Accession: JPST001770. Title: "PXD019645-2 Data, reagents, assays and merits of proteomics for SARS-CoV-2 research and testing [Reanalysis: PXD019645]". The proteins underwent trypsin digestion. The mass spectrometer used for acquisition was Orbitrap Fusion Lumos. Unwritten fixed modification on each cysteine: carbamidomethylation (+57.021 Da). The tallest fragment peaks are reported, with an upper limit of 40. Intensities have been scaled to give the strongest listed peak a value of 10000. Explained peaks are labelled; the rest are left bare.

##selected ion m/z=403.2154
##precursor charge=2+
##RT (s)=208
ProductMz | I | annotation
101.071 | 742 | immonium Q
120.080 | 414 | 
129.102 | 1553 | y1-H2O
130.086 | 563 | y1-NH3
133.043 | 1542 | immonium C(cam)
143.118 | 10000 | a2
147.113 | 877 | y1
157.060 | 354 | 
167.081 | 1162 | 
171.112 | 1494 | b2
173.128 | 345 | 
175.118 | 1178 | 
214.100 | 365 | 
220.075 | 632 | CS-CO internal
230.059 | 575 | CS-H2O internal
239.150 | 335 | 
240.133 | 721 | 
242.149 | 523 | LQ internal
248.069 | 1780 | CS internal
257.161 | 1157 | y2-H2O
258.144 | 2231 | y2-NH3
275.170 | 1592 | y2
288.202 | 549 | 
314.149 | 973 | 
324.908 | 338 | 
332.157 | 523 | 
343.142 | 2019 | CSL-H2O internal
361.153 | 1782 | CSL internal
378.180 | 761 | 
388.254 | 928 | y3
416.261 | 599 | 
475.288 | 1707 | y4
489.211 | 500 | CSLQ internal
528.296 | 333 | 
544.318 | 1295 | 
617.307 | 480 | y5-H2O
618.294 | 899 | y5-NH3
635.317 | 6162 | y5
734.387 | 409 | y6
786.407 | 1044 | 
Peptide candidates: {"AVCSLQK": 0.99}
Mods: only the fixed ones
Molecular formula: C33H60N10O11S
Error: -0.2 ppm
Intensity explained: 78%
Bond coverage: 6 of 6
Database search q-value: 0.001
Precursor neutral mass: 804.416 Da
Order not fixed by the main ion series: none